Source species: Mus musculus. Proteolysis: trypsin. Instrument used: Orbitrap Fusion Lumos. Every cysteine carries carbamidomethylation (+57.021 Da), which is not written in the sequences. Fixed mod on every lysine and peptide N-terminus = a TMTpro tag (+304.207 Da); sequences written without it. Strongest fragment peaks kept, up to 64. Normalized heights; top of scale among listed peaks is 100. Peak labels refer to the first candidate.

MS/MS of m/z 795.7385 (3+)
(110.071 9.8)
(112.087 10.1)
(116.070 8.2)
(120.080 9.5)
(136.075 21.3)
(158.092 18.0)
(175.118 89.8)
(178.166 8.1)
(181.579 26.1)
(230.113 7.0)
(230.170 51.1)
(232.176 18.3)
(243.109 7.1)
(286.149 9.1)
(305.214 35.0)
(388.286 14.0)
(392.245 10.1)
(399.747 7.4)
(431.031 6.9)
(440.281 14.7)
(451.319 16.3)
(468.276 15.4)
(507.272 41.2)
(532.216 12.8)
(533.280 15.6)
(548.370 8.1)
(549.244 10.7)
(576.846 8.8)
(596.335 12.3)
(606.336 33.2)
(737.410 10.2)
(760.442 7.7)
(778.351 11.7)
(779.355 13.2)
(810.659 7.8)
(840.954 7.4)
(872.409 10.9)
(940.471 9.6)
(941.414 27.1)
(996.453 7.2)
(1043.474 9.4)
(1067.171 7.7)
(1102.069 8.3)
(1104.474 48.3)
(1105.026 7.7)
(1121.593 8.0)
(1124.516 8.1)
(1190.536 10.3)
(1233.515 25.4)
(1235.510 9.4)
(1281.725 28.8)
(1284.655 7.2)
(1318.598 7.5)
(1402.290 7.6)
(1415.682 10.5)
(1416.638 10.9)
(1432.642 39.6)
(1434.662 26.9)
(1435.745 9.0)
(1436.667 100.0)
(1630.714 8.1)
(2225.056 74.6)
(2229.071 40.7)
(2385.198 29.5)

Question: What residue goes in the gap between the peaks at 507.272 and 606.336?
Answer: The peaks are 99.064 apart, matching valine (V) with residue mass 99.068.

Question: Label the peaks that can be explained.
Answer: 175.118 y1 | 1104.474 y8 | 507.272 b2 | 305.214 whole tag | 606.336 b3 | 2385.198 p | 1281.725 b6 | 941.414 y7 | 1233.515 y9 | 136.075 imm(Y) | 158.092 y1-NH3 | 532.216 y4-NH3 | 778.351 y6 | 549.244 y4 | 392.245 b1 | 112.087 imm(R-NH3) | 286.149 y2-H2O | 576.846 b5++

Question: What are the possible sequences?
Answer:
1. SDVNKEYYTQNMER, 99%
Probable second peptide in the scan: YQCTEGFVQR [z=2] - 596.335 b2 | 996.453 y8 | 1043.474 b6 | 1124.516 y9 | 1190.536 b7